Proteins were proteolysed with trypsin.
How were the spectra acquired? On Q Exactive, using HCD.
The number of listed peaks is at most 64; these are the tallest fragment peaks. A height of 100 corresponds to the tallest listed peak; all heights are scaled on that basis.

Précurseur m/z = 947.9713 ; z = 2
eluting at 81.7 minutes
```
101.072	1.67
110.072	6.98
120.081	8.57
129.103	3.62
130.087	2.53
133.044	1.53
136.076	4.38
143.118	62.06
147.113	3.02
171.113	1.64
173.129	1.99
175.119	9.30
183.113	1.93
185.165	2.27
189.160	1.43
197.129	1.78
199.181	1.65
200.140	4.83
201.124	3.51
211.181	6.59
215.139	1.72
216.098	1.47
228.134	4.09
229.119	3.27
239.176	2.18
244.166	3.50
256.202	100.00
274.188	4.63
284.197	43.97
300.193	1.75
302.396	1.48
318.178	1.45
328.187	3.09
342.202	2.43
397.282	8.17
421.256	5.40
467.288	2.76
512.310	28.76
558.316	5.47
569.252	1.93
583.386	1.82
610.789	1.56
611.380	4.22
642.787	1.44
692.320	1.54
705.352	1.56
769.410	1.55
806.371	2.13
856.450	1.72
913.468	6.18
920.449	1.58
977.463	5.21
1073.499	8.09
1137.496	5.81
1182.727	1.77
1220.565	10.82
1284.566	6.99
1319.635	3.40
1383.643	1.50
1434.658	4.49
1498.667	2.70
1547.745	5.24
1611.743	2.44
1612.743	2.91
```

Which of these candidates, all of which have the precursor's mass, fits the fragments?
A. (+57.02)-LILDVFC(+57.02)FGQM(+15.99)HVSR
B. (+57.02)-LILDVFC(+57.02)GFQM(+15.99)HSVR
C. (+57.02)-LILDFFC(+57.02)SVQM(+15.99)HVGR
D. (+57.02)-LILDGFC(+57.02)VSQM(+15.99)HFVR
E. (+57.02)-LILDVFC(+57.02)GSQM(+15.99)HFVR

The answer is E, (+57.02)-LILDVFC(+57.02)GSQM(+15.99)HFVR.

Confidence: highly likely, 85%
Peak identities:
175.119 → y1
274.188 → y2
421.256 → y3
558.316 → y4
705.352 → y5
920.449 → y7
977.463 → y8
1137.496 → y9
569.252 → y9 2+
1284.566 → y10
642.787 → y10 2+
1383.643 → y11
692.320 → y11 2+
1498.667 → y12
1611.743 → y13
806.371 → y13 2+
171.113 → b1
284.197 → b2
397.282 → b3
512.310 → b4
611.380 → b5
769.410 → y6-CH4SO
856.450 → y7-CH4SO
913.468 → y8-CH4SO
1073.499 → y9-CH4SO
1220.565 → y10-CH4SO
610.789 → y10-CH4SO 2+
1319.635 → y11-CH4SO
1434.658 → y12-CH4SO
1547.745 → y13-CH4SO
143.118 → a1
256.202 → a2
583.386 → a5
201.124 → int. LD-CO
216.098 → int. SQ
229.119 → int. LD
328.187 → int. LDV
342.202 → int. ILD
101.072 → imm Q
110.072 → imm H
120.081 → imm F
133.044 → imm C(cam)
1612.743 → y13 iso1